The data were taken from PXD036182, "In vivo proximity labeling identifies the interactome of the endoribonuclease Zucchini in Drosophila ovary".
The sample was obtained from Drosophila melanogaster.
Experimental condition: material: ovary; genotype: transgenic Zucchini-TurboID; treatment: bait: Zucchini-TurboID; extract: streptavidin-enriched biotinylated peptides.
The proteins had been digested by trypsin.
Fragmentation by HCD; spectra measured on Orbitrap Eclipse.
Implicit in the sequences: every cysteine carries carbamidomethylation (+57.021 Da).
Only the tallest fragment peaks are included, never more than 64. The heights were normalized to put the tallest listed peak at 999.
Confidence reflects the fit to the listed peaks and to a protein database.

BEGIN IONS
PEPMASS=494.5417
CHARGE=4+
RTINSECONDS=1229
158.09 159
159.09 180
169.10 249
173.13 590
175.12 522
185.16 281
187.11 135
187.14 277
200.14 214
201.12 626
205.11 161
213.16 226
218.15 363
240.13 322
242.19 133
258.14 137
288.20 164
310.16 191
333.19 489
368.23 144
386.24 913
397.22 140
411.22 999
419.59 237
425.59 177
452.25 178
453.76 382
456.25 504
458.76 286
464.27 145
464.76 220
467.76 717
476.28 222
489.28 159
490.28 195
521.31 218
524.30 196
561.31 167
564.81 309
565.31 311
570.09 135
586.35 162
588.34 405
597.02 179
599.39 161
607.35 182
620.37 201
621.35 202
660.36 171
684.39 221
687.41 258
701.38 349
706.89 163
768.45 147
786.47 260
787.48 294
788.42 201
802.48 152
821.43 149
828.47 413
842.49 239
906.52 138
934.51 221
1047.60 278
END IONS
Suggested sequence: unknown
Observed mass: 1974.138 Da